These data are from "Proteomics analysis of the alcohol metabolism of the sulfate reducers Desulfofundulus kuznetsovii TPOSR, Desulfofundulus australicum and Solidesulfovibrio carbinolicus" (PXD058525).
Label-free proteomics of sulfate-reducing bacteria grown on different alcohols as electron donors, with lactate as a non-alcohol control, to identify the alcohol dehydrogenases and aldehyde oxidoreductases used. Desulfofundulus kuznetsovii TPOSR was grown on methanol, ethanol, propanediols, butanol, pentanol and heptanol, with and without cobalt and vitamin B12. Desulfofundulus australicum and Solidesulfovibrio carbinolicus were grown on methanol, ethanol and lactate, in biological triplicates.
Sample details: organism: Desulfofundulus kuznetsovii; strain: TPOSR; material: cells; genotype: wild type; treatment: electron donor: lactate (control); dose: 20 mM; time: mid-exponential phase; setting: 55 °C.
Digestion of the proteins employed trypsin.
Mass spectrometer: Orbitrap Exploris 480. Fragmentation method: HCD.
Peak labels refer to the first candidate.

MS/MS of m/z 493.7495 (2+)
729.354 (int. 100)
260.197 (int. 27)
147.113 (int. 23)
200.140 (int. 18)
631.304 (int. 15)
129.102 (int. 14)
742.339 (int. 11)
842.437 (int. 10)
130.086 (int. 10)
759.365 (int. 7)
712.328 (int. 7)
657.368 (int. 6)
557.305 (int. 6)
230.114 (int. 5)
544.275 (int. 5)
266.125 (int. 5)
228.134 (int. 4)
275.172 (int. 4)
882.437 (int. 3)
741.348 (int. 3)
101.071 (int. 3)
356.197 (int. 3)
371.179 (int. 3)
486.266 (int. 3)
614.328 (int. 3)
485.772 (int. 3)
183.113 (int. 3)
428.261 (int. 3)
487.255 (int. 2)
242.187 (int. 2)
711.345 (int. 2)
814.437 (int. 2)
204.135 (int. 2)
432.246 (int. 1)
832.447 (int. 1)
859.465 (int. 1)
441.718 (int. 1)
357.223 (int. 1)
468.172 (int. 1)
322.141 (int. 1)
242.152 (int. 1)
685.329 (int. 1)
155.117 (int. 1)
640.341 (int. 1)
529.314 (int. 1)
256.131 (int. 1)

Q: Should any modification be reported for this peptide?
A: Modifications to report: none.

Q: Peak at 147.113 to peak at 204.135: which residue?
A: The residue mass of glycine (G) is 57.021, which matches the gap of 57.022.

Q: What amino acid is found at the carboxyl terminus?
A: K, that is, lysine.

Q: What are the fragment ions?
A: 101.071 [immonium Q], 129.102 [y1-H2O], 130.086 [y1-NH3], 147.113 [y1], 200.140 [a2], 204.135 [y2], 228.134 [b2], 275.172 [y3], 356.197 [b3], 371.179 [y8-H2O++], 487.255 [y5], 544.275 [y6], 631.304 [y7], 712.328 [b7], 741.348 [y8-H2O], 742.339 [y8-NH3], 759.365 [y8]

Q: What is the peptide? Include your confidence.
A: NLQSGPDAGK
Est. probability: 99%

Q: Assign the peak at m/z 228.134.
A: At m/z 228.134: b2, corresponding to the first 2 residues (NL), charge 1+.

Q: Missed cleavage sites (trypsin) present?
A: No missed sites.